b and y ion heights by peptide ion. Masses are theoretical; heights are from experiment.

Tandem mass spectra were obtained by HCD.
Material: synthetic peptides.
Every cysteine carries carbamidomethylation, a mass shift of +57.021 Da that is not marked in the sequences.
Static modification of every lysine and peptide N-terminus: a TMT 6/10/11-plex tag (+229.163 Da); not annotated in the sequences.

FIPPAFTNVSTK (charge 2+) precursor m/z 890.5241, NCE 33
376.276(7) y1, 377.239(81) b1, 477.323(7) y2, 490.323(100) b2, 564.355(15) y3,
587.375(3) b3, 597.340(4) y9 2+, 645.866(64) y10 2+, 663.424(5) y4, 702.408(2) y11 2+,
755.465(2) b5, 777.467(5) y5, 878.514(7) y6, 902.534(1) b6, 1025.583(5) y7,
1096.620(3) y8, 1117.624(1) b8, 1193.673(11) y9, 1216.693(1) b9, 1290.725(64) y10,
1403.810(4) y11

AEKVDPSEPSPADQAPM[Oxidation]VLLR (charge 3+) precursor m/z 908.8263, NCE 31
175.119(1) y1, 443.792(1) b4 2+, 501.305(100) b5 2+, 593.348(2) b7 2+, 613.832(4) y11 2+,
657.869(16) b8 2+, 705.874(3) y13 2+, 706.395(4) b9 2+, 744.444(3) y6, 749.911(6) b10 2+,
815.481(1) y7, 833.956(1) b12 2+, 891.470(5) b13 2+, 943.539(4) y8, 955.499(2) b14 2+,
991.018(3) b15 2+, 1001.603(6) b5, 1058.566(1) y9, 1226.656(3) y11, 1313.688(1) y12,
1314.731(6) b8, 1410.741(6) y13, 1498.815(1) b10, 1723.868(10) y16

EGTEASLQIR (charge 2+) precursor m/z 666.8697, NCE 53
175.119(100) y1, 288.203(18) y2, 359.213(42) b1, 416.234(24) b2, 517.282(40) b3,
529.346(4) y4, 616.378(4) y5, 646.325(93) b4, 687.415(7) y6, 717.362(42) b5,
804.394(24) b6, 816.457(2) y7, 917.478(2) b7, 974.527(2) y9

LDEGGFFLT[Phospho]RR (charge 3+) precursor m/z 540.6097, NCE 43
166.114(14) y2 2+, 175.119(93) y1, 331.220(5) y2, 343.254(28) b1, 458.281(97) b2,
587.324(36) b3, 644.345(31) b4, 701.367(100) b5, 848.435(28) b6, 995.504(5) b7

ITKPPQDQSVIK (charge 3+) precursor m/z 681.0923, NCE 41
343.254(65) b1, 376.276(100) y1, 401.284(54) b3 2+, 444.302(40) b2, 449.810(12) b4 2+,
489.360(74) y2, 498.336(1) b5 2+, 562.366(19) b6 2+, 572.332(6) y8 2+, 588.428(32) y3,
619.879(98) b7 2+, 620.859(47) y9 2+, 675.460(39) y4, 683.908(29) b8 2+, 727.424(35) b9 2+,
776.959(11) b10 2+, 799.488(6) y10 2+, 801.560(30) b3, 803.519(47) y5, 833.501(6) b11 2+,
850.011(9) y11 2+, 898.613(3) b4, 918.546(26) y6, 1046.604(9) y7, 1143.657(29) y8,
1238.751(5) b7, 1240.710(63) y9, 1366.809(3) b8, 1453.842(3) b9, 1552.910(2) b10

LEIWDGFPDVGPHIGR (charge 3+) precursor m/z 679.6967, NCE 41
175.119(9) y1, 232.140(15) y2, 241.645(7) y4 2+, 290.172(12) y5 2+, 318.682(15) y6 2+,
343.254(20) b1, 345.224(13) y3, 368.217(10) y7 2+, 425.730(2) y8 2+, 472.297(100) b2,
474.257(11) y9 2+, 482.283(11) y4, 579.336(28) y5, 585.381(79) b3, 636.358(54) y6,
735.426(63) y7, 771.460(12) b4, 850.453(26) y8, 886.487(55) b5, 943.509(63) b6,
947.506(65) y9, 1090.577(12) b7, 1151.596(3) y11, 1266.623(2) y12, 1302.657(2) b9

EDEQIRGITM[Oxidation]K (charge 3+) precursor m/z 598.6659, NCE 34
312.683(13) y3 2+, 359.213(16) b1, 376.276(29) y1, 474.240(100) b2, 500.767(46) b6 2+,
523.311(13) y2, 529.277(11) b7 2+, 585.819(7) b8 2+, 596.358(18) y8 2+, 603.282(43) b3,
624.359(28) y3, 636.343(7) b9 2+, 660.879(57) y9 2+, 709.861(4) b10 2+, 718.392(12) y10 2+,
731.341(43) b4, 794.464(14) y5, 844.425(13) b5

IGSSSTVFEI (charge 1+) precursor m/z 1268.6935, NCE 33
343.254(41) b1, 400.276(25) b2, 487.308(22) b3, 574.340(29) b4, 661.372(35) b5,
762.419(100) b6, 861.488(85) b7, 1008.556(67) b8, 1137.599(61) b9

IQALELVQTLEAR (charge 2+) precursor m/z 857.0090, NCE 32
175.119(37) y1, 246.156(83) y2, 343.254(100) b1, 375.199(7) y3, 471.313(59) b2,
488.283(7) y4, 542.350(43) b3, 589.330(12) y5, 655.434(36) b4, 717.389(19) y6,
784.477(61) b5, 816.457(23) y7, 897.561(53) b6, 929.541(37) y8, 996.629(47) b7,
1058.584(32) y9, 1124.688(19) b8, 1171.668(32) y10, 1225.735(11) b9, 1242.705(39) y11,
1338.819(3) b10, 1370.764(77) y12, 1467.862(20) b11, 1538.899(9) b12

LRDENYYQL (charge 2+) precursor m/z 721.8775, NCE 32
132.102(3) y1, 260.160(11) y2, 343.254(3) b1, 372.216(5) b4 2+, 423.224(3) y3,
429.238(9) b5 2+, 510.769(34) b6 2+, 592.301(54) b7 2+, 614.382(11) b3, 656.330(100) b8 2+,
743.425(5) b4, 857.468(7) b5, 1020.531(15) b6, 1183.594(23) b7, 1311.653(2) b8

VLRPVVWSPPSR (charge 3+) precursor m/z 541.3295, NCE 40
175.119(53) y1, 228.632(10) y4 2+, 262.151(2) y2, 299.716(35) b3 2+, 329.239(22) b1,
348.242(3) b4 2+, 359.204(11) y3, 397.776(6) b5 2+, 442.323(17) b2, 447.310(17) b6 2+,
456.257(57) y4, 512.782(2) y9 2+, 540.350(24) b7 2+, 543.289(47) y5, 583.866(100) b8 2+,
590.833(1) y10 2+, 598.424(5) b3, 632.392(7) b9 2+, 647.375(8) y11 2+, 680.919(2) b10 2+,
724.435(22) b11 2+, 729.368(52) y6, 794.545(2) b5, 828.436(25) y7, 893.613(5) b6,
927.505(4) y8, 1024.557(33) y9, 1166.725(5) b8, 1263.777(2) b9

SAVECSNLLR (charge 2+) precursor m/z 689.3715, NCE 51
175.119(100) y1, 288.203(12) y2, 317.202(49) b1, 388.239(95) b2, 401.287(5) y3,
487.308(83) b3, 515.330(4) y4, 602.362(4) y5, 616.350(70) b4, 762.393(7) y6,
776.381(17) b5, 863.413(7) b6, 891.435(3) y7, 977.456(6) b7, 990.504(2) y8

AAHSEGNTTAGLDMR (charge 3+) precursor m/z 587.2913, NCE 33
175.119(16) y1, 255.155(35) b3 2+, 298.671(28) b4 2+, 301.207(3) b1, 306.159(100) y2,
363.193(26) b5 2+, 372.244(32) b2, 391.703(18) b6 2+, 421.186(2) y3, 448.725(45) b7 2+,
499.249(14) b8 2+, 509.303(32) b3, 518.248(3) y10 2+, 534.270(3) y4, 591.292(36) y5,
596.335(8) b4, 613.802(3) b11 2+, 662.329(41) y6, 725.378(4) b5, 763.377(47) y7,
782.399(8) b6, 864.424(21) y8, 896.442(9) b7, 978.467(9) y9, 1035.489(21) y10,
1164.531(3) y11

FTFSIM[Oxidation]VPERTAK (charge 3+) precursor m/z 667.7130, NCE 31
352.734(68) y4 2+, 376.276(21) y1, 377.239(68) b1, 447.313(26) y2, 465.782(36) y6 2+,
478.286(30) b2, 515.316(19) y7 2+, 548.361(40) y3, 588.834(6) y8 2+, 625.355(23) b3,
688.892(23) y10 2+, 704.462(6) y4, 712.387(47) b4, 727.389(21) b10 2+, 762.426(40) y11 2+,
777.913(6) b11 2+, 812.950(100) y12 2+, 825.471(49) b5, 930.557(28) y6, 972.506(51) b6,
1029.625(4) y7, 1071.575(34) b7, 1176.661(9) y8, 1297.670(13) b9, 1624.893(4) y12,
1625.856(4) b12